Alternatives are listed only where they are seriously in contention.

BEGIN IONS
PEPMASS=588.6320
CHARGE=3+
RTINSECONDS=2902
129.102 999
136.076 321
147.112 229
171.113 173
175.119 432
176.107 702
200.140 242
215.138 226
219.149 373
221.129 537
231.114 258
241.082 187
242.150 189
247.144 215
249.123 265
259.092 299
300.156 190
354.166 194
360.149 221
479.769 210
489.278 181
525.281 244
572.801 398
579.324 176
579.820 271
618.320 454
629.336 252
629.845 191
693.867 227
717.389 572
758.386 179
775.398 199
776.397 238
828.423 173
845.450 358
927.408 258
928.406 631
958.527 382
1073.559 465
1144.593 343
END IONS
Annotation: {"175.119": "y1 +R", "489.278": "y4 +EKG", "618.320": "y5 +E", "717.389": "y6 +V", "845.450": "y7 +Q", "958.527": "y8 +L", "479.769": "y8++", "1073.559": "y9 +D", "1144.593": "y10 +A", "572.801": "y10++", "693.867": "y12++ +EL", "758.386": "y13++ +E", "249.123": "b2 +FT", "828.423": "y7-NH3", "231.114": "b2-H2O", "221.129": "a2", "241.082": "internal EE-H2O", "242.150": "internal LQ", "259.092": "internal EE", "300.156": "internal LAD"}
Match: FTEELADLQVEEKGR
How sure: 99%
Other contenders: none in contention
Modifications: none | Calculated monoisotopic mass: 1762.8737 Da | Precursor error: +0.2 ppm | Matched intensity: 50% | From protein: Obscurin (Obscn, A2AAJ9) | Species: Mus musculus | Measured neutral mass: 1762.874 Da | Residues whose order the peaks leave open: F1-T2, E4-L5, E12-G14

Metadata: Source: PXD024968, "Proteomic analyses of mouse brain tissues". Material from Mus musculus was analysed. Proteolytic enzyme: trypsin. MS/MS on Q Exactive HF, fragmentation by HCD.